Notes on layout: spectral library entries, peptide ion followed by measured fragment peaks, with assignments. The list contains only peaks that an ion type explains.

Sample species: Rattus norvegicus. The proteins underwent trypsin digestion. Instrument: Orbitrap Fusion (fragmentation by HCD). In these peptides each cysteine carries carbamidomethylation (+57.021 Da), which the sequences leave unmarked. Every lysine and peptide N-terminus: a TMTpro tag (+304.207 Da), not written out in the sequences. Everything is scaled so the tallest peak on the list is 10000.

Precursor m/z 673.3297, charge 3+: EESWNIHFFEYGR
120.081(3459) imm(F)
136.076(2094) imm(Y)
158.092(2493) y(1)-NH3
159.092(8862) imm(W)
175.119(3772) y(1)
215.114(1599) y(2)-NH3
232.140(1216) y(2)
246.123(862) internal-SW-CO
251.150(1221) internal-IH
257.140(2603) internal-HF-CO
267.149(2020) internal-FF-CO
274.118(583) internal-SW
277.118(1327) internal-FE
285.134(3496) internal-HF
295.144(1802) internal-FF
301.129(1035) internal-WN
305.214(1216) cleaved tag
378.177(2300) y(3)-NH3
395.204(6753) y(3)
398.219(510) internal-IHF
406.262(1203) a(1)
424.186(1388) internal-FFE
434.257(4414) b(1)
524.246(1500) y(4)
535.305(540) a(2)
561.246(784) internal-HFFE
563.299(5679) b(2)
622.336(1394) a(3)
632.320(2893) b(3)-H2O
650.331(8286) b(3)
671.315(6396) y(5)
808.417(1404) a(4)
818.383(10000) y(6)
836.411(2466) b(4)
922.458(1177) a(5)
950.454(7188) b(5)
955.442(4612) y(7)
1063.539(1521) b(6)
1068.522(696) y(8)
1069.529(786) y(8) iso1
1182.568(518) y(9)
1183.571(533) b(7)-NH3
Confidence: confident

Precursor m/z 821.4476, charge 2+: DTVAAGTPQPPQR
175.119(2342) y(1)
305.214(1542) cleaved tag
323.170(1211) internal-PQP
420.241(5167) b(1)
480.256(10000) y(4)-NH3
497.283(7254) y(4)
521.289(3696) b(2)
592.363(1226) a(3)
620.358(1796) b(3)
691.394(3579) b(4)
722.393(3976) y(6)
762.431(2279) b(5)
880.464(1640) y(8)
920.498(1233) b(7)
951.500(1717) y(9)
1022.538(3482) y(10)
1222.653(7052) y(12)
Confidence: confident

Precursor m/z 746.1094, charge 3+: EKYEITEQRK
305.214(8181) cleaved tag
368.244(2261) y(3)²⁺
406.262(2665) a(1)
434.257(10000) b(1)
451.320(4076) y(1)
539.830(1508) y(6)²⁺
579.834(1266) b(4)²⁺
735.479(6246) y(3)
740.432(931) precursor-NH3³⁺
866.556(957) b(2)
965.569(1600) y(5)
1078.653(2679) y(6)
1158.661(1463) b(4)
Confidence: confident

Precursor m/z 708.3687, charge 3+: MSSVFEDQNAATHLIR
120.081(10000) imm(F)
158.092(565) y(1)-NH3
175.119(3228) y(1)
186.087(289) internal-NA
223.155(305) internal-HL-CO
239.114(575) internal-TH
244.093(943) internal-DQ
249.123(1337) internal-FE-CO
251.150(978) internal-HL
269.676(587) y(4)²⁺
277.118(1718) internal-FE
288.203(1361) y(2)
305.214(1328) cleaved tag
310.151(479) internal-ATH
352.197(755) internal-THL
392.145(971) internal-FED
401.287(1633) y(3)
408.260(612) a(1)
423.235(609) internal-ATHL
436.254(2686) b(1)
505.276(679) b(2)-H2O
521.319(385) y(4)-NH3
523.287(1882) b(2)
538.346(2190) y(4)
582.324(1198) a(3)
592.308(3787) b(3)-H2O
610.318(7070) b(3)
639.393(2554) y(5)
691.376(2578) b(4)-H2O
710.430(2935) y(6)
781.467(2817) y(7)
828.461(443) a(5)
856.455(2128) b(5)
878.481(442) y(8)-NH3
895.510(2502) y(8)
985.498(784) b(6)
1006.542(1267) y(9)-NH3
1023.570(908) y(9)
1100.525(812) b(7)
1138.596(709) y(10)
1267.640(318) y(11)
1414.707(291) y(12)
Confidence: confident

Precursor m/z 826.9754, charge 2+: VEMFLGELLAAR
120.081(10000) imm(F)
175.119(4486) y(1)
305.214(8949) cleaved tag
376.288(3597) a(1)
404.283(4831) b(1)
505.330(2056) a(2)
533.325(1675) b(2)
543.361(3835) y(5)
664.365(2062) b(3)
729.425(1241) y(7)
811.432(2247) b(4)
924.516(1595) b(5)
989.573(1431) y(9)
1110.581(2044) b(7)
1120.616(2252) y(10)
1249.650(1580) y(11)
Confidence: confident

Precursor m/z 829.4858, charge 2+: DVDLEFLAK
120.081(384) imm(F)
201.123(328) internal-DL-CO
229.119(274) internal-DL
243.134(468) internal-LE
305.214(1887) cleaved tag
358.161(329) internal-DLE
390.202(334) internal-LEF
420.241(7632) b(1)
451.320(5498) y(1)
491.315(423) a(2)
505.229(409) internal-DLEF
519.310(1598) b(2)
522.357(4827) y(2)
634.336(10000) b(3)
635.441(1683) y(3)
719.426(590) a(4)
747.421(3118) b(4)
782.509(2039) y(4)
848.467(799) a(5)
858.453(241) b(5)-H2O
876.463(6104) b(5)
893.539(225) y(5)-H2O
911.551(718) y(5)
995.536(1008) a(6)
1005.520(206) b(6)-H2O
1023.531(4739) b(6)
1024.632(1072) y(6)
1108.621(294) a(7)
1118.601(171) b(7)-H2O
1136.614(1924) b(7)
1139.658(191) y(7)
1207.652(636) b(8)
1238.728(478) y(8)
Confidence: confident